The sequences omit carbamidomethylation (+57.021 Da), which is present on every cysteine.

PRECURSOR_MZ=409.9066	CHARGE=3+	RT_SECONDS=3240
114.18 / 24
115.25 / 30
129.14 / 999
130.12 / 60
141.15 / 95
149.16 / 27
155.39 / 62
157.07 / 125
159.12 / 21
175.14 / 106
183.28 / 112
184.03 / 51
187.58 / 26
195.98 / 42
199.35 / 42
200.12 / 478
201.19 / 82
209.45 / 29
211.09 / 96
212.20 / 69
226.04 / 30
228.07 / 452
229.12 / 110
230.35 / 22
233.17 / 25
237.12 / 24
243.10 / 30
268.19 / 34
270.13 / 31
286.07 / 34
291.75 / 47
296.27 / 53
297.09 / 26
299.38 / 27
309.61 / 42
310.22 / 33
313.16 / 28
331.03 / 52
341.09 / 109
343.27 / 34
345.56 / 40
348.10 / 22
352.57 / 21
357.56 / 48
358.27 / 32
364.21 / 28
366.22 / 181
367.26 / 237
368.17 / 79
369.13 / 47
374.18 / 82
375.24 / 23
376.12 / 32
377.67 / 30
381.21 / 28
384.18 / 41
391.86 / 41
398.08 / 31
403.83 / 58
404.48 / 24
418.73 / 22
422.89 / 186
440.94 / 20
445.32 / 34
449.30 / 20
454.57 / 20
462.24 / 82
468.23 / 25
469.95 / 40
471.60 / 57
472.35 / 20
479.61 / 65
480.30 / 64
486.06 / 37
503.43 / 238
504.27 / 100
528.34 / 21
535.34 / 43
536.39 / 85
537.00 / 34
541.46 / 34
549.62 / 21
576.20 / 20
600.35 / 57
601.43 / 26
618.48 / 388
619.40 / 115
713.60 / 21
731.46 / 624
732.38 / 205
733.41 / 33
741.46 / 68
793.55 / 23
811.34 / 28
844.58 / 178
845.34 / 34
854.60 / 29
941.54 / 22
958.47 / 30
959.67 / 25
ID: GVLNILDEAKR, 99%
Mods: none
Matched intensity: 50%
Backbone bonds with an ion: 8 of 10
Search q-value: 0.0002
Protein: Maltokinase (treS, A0A1S1P8L9)
Measured neutral mass: 1226.698 Da
Order not shown by the fragments: G1-V2, A9-K10
Peaks accounted for:
175.14 y1
374.18 y3
503.43 y4
618.48 y5
731.46 y6
844.58 y7
422.89 y7(2+)
536.39 y9(2+)
157.07 b2
270.13 b3
384.18 b4
854.60 b8
367.26 b4-NH3
129.14 a2
366.22 y6(2+) or b4-H2O
368.17 b4-NH3 iso1
375.24 y3 iso1
504.27 y4 iso1
619.40 y5 iso1
732.38 y6 iso1

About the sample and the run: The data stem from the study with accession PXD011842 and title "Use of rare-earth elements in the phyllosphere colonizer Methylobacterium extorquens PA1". The specimen is from Methylorubrum extorquens PA1. Recorded for this sample: strain: PA1; material: bacterial cells; setting: in planta (Arabidopsis thaliana phyllosphere). The protease here was trypsin. Instrument: Orbitrap Fusion, HCD. Fragment masses are of low resolution, good to about 0.5 m/z.